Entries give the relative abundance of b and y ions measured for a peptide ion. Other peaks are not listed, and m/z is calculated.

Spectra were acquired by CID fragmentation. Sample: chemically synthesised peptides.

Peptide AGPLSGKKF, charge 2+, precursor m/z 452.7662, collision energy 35
129.07 7 b2
166.09 22 y1
226.12 17 b3
240.15 2 y4 2+
294.18 12 y2
306.18 22 b7 2+
339.20 10 b4
340.21 2 y6 2+
370.23 38 b8 2+
388.74 100 y7 2+
417.25 44 y8 2+
422.28 11 y3
426.23 10 b5
479.30 22 y4
483.26 5 b6
566.33 39 y5
611.35 12 b7
679.41 12 y6
739.45 22 b8
776.47 17 y7

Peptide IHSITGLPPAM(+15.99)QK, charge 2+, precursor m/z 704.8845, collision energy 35
251.15 12 b2
338.18 4 b3
422.21 3 y3
451.27 3 b4
552.31 8 b5
567.80 2 b11 2+
579.81 1 y11 2+
590.30 16 y5
609.34 6 b6
631.83 2 b12 2+
648.34 17 y12 2+
687.35 100 y6
722.42 39 b7
800.43 4 y7
819.47 2 b8
857.45 18 y8
958.50 17 y9
987.56 2 b10
1071.59 7 y10
1134.60 1 b11
1158.62 27 y11
1262.66 2 b12

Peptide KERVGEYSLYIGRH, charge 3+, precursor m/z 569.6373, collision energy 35
241.65 5 y4 2+
258.14 1 b2
285.67 2 b5 2+
312.18 2 y2
323.18 15 y5 2+
350.19 4 b6 2+
369.20 60 y3
379.72 6 y6 2+
414.25 4 b3
423.24 8 y7 2+
431.72 10 b7 2+
475.24 21 b8 2+
482.28 81 y4
504.77 5 y8 2+
513.31 11 b4
531.78 52 b9 2+
613.31 41 b10 2+
645.35 100 y5
647.33 6 y11 2+
669.86 49 b11 2+
698.37 2 b12 2+
699.38 12 b6
725.38 9 y12 2+
758.43 17 y6
776.42 76 b13 2+
789.90 13 y13 2+
845.46 10 y7
862.44 9 b7
949.47 6 b8
1008.53 2 y8
1062.56 11 b9
1225.62 3 b10

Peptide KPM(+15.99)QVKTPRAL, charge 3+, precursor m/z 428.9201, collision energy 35
226.15 2 b2
228.65 11 y4 2+
279.17 13 y5 2+
343.22 6 y6 2+
359.24 2 y3
364.71 3 b6 2+
373.19 2 b3
392.76 6 y7 2+
415.23 20 b7 2+
456.29 68 y4
501.25 3 b4
530.30 6 y9 2+
557.34 44 y5
577.33 2 b10 2+
578.83 100 y10 2+
600.32 17 b5
685.44 6 y6
728.41 13 b6

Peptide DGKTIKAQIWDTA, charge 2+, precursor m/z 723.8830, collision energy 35
301.15 6 b3
306.13 3 y3
402.20 10 b4
466.75 1 y8 2+
478.28 4 b9 2+
492.21 14 y4
515.28 31 b5
523.29 1 y9 2+
571.32 26 b10 2+
573.81 4 y10 2+
605.29 18 y5
628.84 100 b11 2+
637.86 16 y11 2+
643.38 23 b6
666.37 47 y12 2+
679.36 55 b12 2+
714.41 87 b7
733.35 3 y6
804.39 9 y7
842.47 26 b8
932.48 29 y8
955.56 68 b9
1045.57 17 y9
1141.64 23 b10
1146.62 27 y10
1256.66 10 b11

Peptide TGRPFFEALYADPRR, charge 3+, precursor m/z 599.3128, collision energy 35
175.12 8 y1
206.62 1 b4 2+
214.64 100 y3 2+
272.15 10 y4 2+
307.67 2 y5 2+
315.18 8 b3
331.22 1 y2
353.69 2 b6 2+
389.20 7 y6 2+
412.23 4 b4
418.21 3 b7 2+
428.27 27 y3
445.75 4 y7 2+
453.73 8 b8 2+
481.26 16 y8 2+
510.27 78 b9 2+
543.30 9 y4
545.79 2 y9 2+
559.30 5 b5
591.80 3 b10 2+
614.34 8 y5
619.32 5 y10 2+
627.32 2 b11 2+
684.83 3 b12 2+
692.85 4 y11 2+
706.37 7 b6
733.36 1 b13 2+
741.38 50 y12 2+
777.40 11 y6
811.41 25 b14 2+
835.41 14 b7
890.48 3 y7
906.45 16 b8
1019.53 14 b9
1368.66 61 b12

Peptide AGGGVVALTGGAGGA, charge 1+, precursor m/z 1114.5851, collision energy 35
389.18 3 y6
441.25 3 b6
490.23 9 y7
512.28 5 b7
603.31 20 y8
625.37 24 b8
674.35 24 y9
726.41 21 b9
773.42 12 y10
783.44 15 b10
840.46 26 b11
872.48 2 y11
911.49 100 b12
929.51 3 y12
968.52 54 b13
986.53 5 y13
1025.54 66 b14
1043.55 6 y14

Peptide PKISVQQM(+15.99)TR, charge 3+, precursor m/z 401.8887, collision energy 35
175.12 12 y1
212.10 1 y3 2+
213.64 3 b4 2+
226.15 11 b2
263.17 8 b5 2+
276.17 25 y2
327.20 18 b6 2+
339.24 8 b3
340.16 20 y5 2+
391.23 100 b7 2+
423.20 33 y3
426.27 4 b4
433.21 4 y7 2+
464.75 4 b8 2+
489.76 15 y8 2+
515.27 3 b9 2+
525.34 20 b5
551.26 83 y4
553.80 21 y9 2+
653.40 6 b6
679.32 10 y5

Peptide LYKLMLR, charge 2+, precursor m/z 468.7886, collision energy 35
175.12 4 y1
277.15 14 b2
288.20 7 y2
330.71 66 y5 2+
405.25 6 b3
412.25 33 y6 2+
419.24 36 y3
518.33 16 b4
532.33 88 y4
649.37 4 b5
660.42 100 y5
762.46 6 b6
823.49 7 y6

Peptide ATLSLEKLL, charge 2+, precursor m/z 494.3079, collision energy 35
173.09 8 b2
245.19 13 y2
286.18 2 b3
372.22 6 b7 2+
373.21 23 b4
408.27 36 y7 2+
428.76 24 b8 2+
458.79 8 y8 2+
486.29 32 b5
502.32 23 y4
615.33 34 b6
702.44 44 y6
743.43 26 b7
815.52 31 y7
856.51 100 b8

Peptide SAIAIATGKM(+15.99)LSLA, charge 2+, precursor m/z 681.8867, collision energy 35
203.14 2 y2
290.17 3 y3
343.20 3 b4
456.28 5 b5
480.76 3 b10 2+
527.32 6 b6
537.30 7 b11 2+
550.29 3 y5
580.82 31 b12 2+
602.85 1 y12 2+
628.37 100 b7
637.36 21 b13 2+
638.37 5 y13 2+
735.41 7 y7
813.48 3 b9
836.45 6 y8
907.49 6 y9
960.52 4 b10
1020.58 2 y10
1073.60 14 b11
1160.63 16 b12

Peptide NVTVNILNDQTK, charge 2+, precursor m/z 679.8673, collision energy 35
214.12 17 b2
248.16 4 y2
315.17 10 b3
376.22 4 y3
414.23 6 b4
473.25 3 y8 2+
491.25 21 y4
528.28 8 b5
573.31 15 y10 2+
605.29 53 y5
641.36 33 b6
718.37 84 y6
754.45 18 b7
831.46 21 y7
868.49 9 b8
945.50 94 y8
983.52 5 b9
1044.57 30 y9
1111.57 6 b10
1145.62 100 y10
1212.62 8 b11

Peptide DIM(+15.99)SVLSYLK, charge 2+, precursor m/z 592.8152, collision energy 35
229.12 12 b2
260.20 6 y2
312.19 2 y5 2+
376.15 24 b3
423.26 20 y3
463.19 6 b4
478.76 77 y8 2+
510.29 54 y4
535.30 11 y9 2+
562.25 24 b5
623.38 100 y5
675.34 27 b6
722.44 13 y6
762.37 14 b7
809.48 67 y7
925.43 4 b8
956.51 71 y8
1038.52 17 b9

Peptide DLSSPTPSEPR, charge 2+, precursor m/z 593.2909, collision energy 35
175.12 2 y1
229.12 15 b2
272.17 15 y2
316.15 7 b3
392.20 15 y7 2+
401.21 3 y3
403.18 12 b4
435.72 19 y8 2+
479.24 19 y9 2+
488.25 4 y4
500.24 3 b5
535.78 3 y10 2+
585.30 31 y5
601.28 4 b6
686.35 6 y6
698.34 2 b7
783.40 100 y7
785.37 3 b8
870.43 19 y8
914.41 13 b9
957.46 25 y9